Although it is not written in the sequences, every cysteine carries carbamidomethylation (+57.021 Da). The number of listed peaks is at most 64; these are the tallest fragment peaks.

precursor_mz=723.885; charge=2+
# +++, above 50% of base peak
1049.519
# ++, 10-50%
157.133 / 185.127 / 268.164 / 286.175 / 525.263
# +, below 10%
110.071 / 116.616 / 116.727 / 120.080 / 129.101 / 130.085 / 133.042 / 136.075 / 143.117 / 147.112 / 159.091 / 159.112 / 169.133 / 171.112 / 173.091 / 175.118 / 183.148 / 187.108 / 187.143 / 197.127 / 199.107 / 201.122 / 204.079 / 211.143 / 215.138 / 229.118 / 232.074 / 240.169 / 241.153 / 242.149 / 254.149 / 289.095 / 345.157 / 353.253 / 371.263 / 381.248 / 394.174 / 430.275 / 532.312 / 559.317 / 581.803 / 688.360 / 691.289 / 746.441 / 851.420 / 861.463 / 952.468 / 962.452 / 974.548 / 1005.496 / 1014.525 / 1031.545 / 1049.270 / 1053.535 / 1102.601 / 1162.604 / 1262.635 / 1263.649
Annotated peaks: 147.112 y1 | 532.312 y5 | 746.441 y7 | 861.463 y8 | 974.548 y9 | 1102.601 y11 | 1262.635 y12 | 688.360 y13^2 | 185.127 b2 | 345.157 b3 | 129.101 y1-H2O | 130.085 y1-NH3 | 157.133 a2 | 133.042 Imm-C(cam)
Proposed sequence: ALCAGIDTLANTVK [0.90]
Modifications: only the fixed ones
Formula: C61H107N17O21S
Monoisotopic mass: 1445.7548 Da
Matched intensity: 18%
Residues whose order the peaks leave open: A4-G5, T8-L9, A10-V13
Probable co-eluting peptide: LATLPTYEEAIAR [z=2] - 175.118 y1 | 286.175 b3 | 430.275 y4 | 559.317 y5 | 851.420 y7 | 952.468 y8 | 1049.519 y9 | 1162.604 y10 | 1263.649 y11

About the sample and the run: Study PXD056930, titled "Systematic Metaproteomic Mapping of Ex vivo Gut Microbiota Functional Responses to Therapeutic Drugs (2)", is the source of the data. Cleavage enzyme: trypsin. Peptides were fragmented with HCD and the spectra were recorded on Orbitrap Exploris 480.